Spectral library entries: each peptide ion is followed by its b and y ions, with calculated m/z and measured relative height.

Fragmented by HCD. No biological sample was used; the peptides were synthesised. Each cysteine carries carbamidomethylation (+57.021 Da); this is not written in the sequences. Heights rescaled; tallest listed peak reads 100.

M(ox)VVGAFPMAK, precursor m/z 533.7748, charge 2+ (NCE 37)
147.113;9 <y1>
218.150;26 <y2>
247.111;27 <b2>
346.180;15 <b3>
349.190;8 <y3>
446.243;100 <y4>
593.312;14 <y5>
621.307;2 <b6>
664.349;4 <y6>
721.370;30 <y7>
820.439;24 <y8>
919.507;2 <y9>

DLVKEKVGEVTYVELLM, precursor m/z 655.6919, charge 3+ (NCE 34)
150.058;100 <y1>
229.118;70 <b2>
263.142;54 <y2>
328.187;27 <b3>
357.213;4 <b6(2+)>
456.282;4 <b4>
505.269;2 <y4>
549.314;5 <b10(2+)>
585.324;8 <b5>
599.838;11 <b11(2+)>
681.369;46 <b12(2+)>
713.419;19 <b6>
730.903;28 <b13(2+)>
795.425;51 <b14(2+)>
812.488;9 <b7>
851.967;8 <b15(2+)>
869.509;3 <b8>
908.509;2 <b16(2+)>
998.552;8 <b9>
1097.620;7 <b10>
1198.668;5 <b11>
1361.731;3 <b12>

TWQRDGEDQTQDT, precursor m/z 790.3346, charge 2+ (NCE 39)
120.066;29 <y1>
235.092;14 <y2>
288.134;45 <b2>
363.151;5 <y3>
416.193;5 <b3>
437.196;3 <b7(2+)>
464.199;2 <y4>
494.710;4 <b8(2+)>
558.739;2 <b9(2+)>
572.294;14 <b4>
609.263;1 <b10(2+)>
673.292;1 <b11(2+)>
687.321;18 <b5>
744.342;9 <b6>
873.385;28 <b7>
988.412;100 <b8>
1116.470;19 <b9>
1164.476;3 <y10>
1217.518;5 <b10>
1292.535;4 <y11>
1345.577;1 <b11>

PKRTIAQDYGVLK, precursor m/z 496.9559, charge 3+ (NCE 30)
147.113;65 <y1>
226.155;5 <b2>
242.156;3 <b4(2+)>
260.197;42 <y2>
290.179;2 <y5(2+)>
298.698;23 <b5(2+)>
334.216;39 <b6(2+)>
359.265;5 <y3>
398.245;38 <b7(2+)>
411.721;7 <y7(2+)>
416.287;32 <y4>
447.240;11 <y8(2+)>
455.759;46 <b8(2+)>
483.304;7 <b4>
537.291;17 <b9(2+)>
565.801;100 <b10(2+)>
579.350;45 <y5>
596.388;16 <b5>
615.336;95 <b11(2+)>
632.356;36 <y11(2+)>
667.425;19 <b6>
671.878;30 <b12(2+)>
694.377;59 <y6>
696.404;70 <y12(2+)>
795.484;3 <b7>
822.436;25 <y7>
893.473;18 <y8>
910.510;6 <b8>
1130.595;9 <b10>
1229.664;7 <b11>

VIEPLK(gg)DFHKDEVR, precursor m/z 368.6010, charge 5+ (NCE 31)
175.119;29 <y1>
213.160;23 <b2>
261.808;4 <y6(3+)>
274.187;66 <y2>
310.831;24 <y7(3+)>
323.680;20 <y5(2+)>
342.202;5 <b3>
349.174;2 <y8(3+)>
392.209;87 <y6(2+)>
403.230;36 <y3>
439.255;4 <b4>
465.743;59 <y7(2+)>
467.581;2 <y10(3+)>
499.932;27 <y11(3+)>
518.257;100 <y4>
523.257;56 <y8(2+)>
644.326;32 <y9(2+)>
646.352;95 <y5>
700.868;19 <y10(2+)>
783.411;19 <y6>
930.479;11 <y7>
1045.506;13 <y8>

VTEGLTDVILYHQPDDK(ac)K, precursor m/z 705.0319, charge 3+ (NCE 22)
147.113;2 <y1>
201.123;36 <b2>
317.218;7 <y2>
387.187;2 <b4>
500.271;6 <b5>
593.299;5 <y9(2+)>
601.319;1 <b6>
644.325;4 <y5>
649.841;8 <y10(2+)>
699.375;55 <y11(2+)>
756.888;16 <y12(2+)>
807.412;37 <y13(2+)>
863.954;13 <y14(2+)>
892.465;51 <y15(2+)>
909.442;2 <y7>
956.986;100 <y16(2+)>
1007.510;27 <y17(2+)>
1072.506;2 <y8>

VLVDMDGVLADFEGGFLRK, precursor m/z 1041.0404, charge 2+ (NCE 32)
213.160;47 <b2>
312.228;7 <b3>
427.255;8 <b4>
677.409;22 <y6>
730.344;17 <b7>
806.452;10 <y7>
827.917;8 <y15(2+)>
934.964;12 <y17(2+)>
953.520;51 <y8>
991.506;8 <y18(2+)>
1068.547;34 <y9>
1139.584;64 <y10>
1252.668;100 <y11>
1351.737;15 <y12>
1408.758;49 <y13>
1523.785;32 <y14>
1654.826;17 <y15>
1769.853;34 <y16>
1868.921;12 <y17>

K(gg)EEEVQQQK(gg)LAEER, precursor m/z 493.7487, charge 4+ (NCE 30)
175.119;18 <y1>
252.624;5 <y4(2+)>
304.162;30 <y2>
315.640;3 <b4(2+)>
365.174;3 <b5(2+)>
372.188;14 <b2>
429.204;5 <b6(2+)>
430.235;11 <y6(2+)>
433.204;41 <y3>
494.265;28 <y7(2+)>
501.230;14 <b3>
504.241;100 <y4>
534.269;2 <y12(3+)>
557.262;6 <b8(2+)>
558.294;5 <y8(2+)>
577.283;5 <y13(3+)>
617.325;53 <y5>
622.323;3 <y9(2+)>
630.273;56 <b4>
671.857;7 <y10(2+)>
678.331;9 <b9(2+)>
729.341;27 <b5>
736.379;3 <y11(2+)>
857.400;10 <b6>
859.463;9 <y6>
985.458;4 <b7>
987.522;5 <y7>
1115.580;3 <y8>

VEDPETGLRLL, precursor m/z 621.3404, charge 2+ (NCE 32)
132.102;1 <y1>
229.118;26 <b2>
245.186;2 <y2>
344.145;18 <b3>
401.287;5 <y3>
449.771;35 <y8(2+)>
507.285;5 <y9(2+)>
514.371;4 <y4>
570.241;1 <b5>
571.393;22 <y5>
672.440;35 <y6>
801.483;18 <y7>
898.536;100 <y8>
997.495;1 <b9>
1013.563;38 <y9>
1142.605;8 <y10>

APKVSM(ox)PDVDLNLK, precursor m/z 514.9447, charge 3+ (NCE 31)
147.113;18 <y1>
169.097;16 <b2>
242.150;2 <b5(2+)>
244.166;3 <y4(2+)>
260.197;21 <y2>
297.192;10 <b3>
315.668;13 <b6(2+)>
364.194;1 <b7(2+)>
374.240;23 <y3>
396.261;16 <b4>
421.707;22 <b8(2+)>
457.253;62 <y8(2+)>
483.293;20 <b5>
487.324;50 <y4>
528.755;2 <b10(2+)>
530.771;2 <y9(2+)>
602.351;98 <y5>
630.328;71 <b6>
687.869;18 <y12(2+)>
701.419;100 <y6>
727.381;2 <b7>
736.395;25 <y13(2+)>
816.446;38 <y7>
842.408;14 <b8>
913.499;87 <y8>
1147.566;5 <y10>
1246.635;3 <y11>

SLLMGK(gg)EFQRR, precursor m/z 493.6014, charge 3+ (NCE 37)
175.119;16 <y1>
201.123;24 <b2>
303.677;3 <y4(2+)>
314.207;4 <b3>
331.220;1 <y2>
459.279;1 <y3>
489.267;5 <y6(2+)>
517.778;41 <y7(2+)>
574.792;9 <b9(2+)>
583.298;77 <y8(2+)>
606.347;3 <y4>
639.840;100 <y9(2+)>
696.382;1 <y10(2+)>
735.390;1 <y5>
744.407;2 <b6>
1034.549;1 <y7>
1148.577;3 <b9>